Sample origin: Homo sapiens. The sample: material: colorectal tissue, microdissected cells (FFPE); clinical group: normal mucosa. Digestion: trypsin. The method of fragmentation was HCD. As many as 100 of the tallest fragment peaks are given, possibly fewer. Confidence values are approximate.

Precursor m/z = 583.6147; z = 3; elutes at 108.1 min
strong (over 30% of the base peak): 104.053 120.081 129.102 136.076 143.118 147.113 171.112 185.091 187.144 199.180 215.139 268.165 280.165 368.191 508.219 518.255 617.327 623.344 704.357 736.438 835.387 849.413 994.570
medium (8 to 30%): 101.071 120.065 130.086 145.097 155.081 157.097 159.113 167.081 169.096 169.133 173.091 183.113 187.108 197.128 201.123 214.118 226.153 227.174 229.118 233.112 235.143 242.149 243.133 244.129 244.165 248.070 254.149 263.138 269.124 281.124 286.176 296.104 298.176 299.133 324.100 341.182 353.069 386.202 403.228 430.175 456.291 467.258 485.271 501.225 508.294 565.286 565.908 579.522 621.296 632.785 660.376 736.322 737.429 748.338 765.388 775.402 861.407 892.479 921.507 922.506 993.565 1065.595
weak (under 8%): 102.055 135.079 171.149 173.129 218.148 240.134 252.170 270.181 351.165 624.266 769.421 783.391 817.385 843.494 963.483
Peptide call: VNATVPSNMMSVN[Deamidated]GQAK
Estimated confidence: 98%
Not ruled out: none found
Modified residues: deamidation on N13 | Chemical formula: C71H121N21O26S2 | Calculated monoisotopic mass: 1747.8233 Da | Precursor mass error: -0.6 ppm | Bonds covered: 11 of 16 | Protein's organism: Homo sapiens | Observed mass: 1747.822 Da | Order taken from the database: V1-N2, A3-T4, P6-N8, G14-Q15
Explained peaks:
101.071 → Imm-Q
104.053 → Imm-M
129.102 → y1-H2O
130.086 → y1-NH3
147.113 → y1
201.123 → y2-NH3
214.118 → b2
218.148 → y2
280.165 → int(TVP-H2O)
281.124 → int(PSN-H2O)
298.176 → int(TVP)
299.133 → int(PSN)
368.191 → b4-H2O
386.202 → b4
403.228 → y4
430.175 → int(PSNM)
467.258 → b5-H2O
485.271 → b5
501.225 → y5-NH3
518.255 → y5
617.327 → y6
624.266 → y12-NH3 2+
632.785 → y12 2+
704.357 → y7
765.388 → b8-H2O
783.391 → b8
817.385 → y8-H2O
835.387 → y8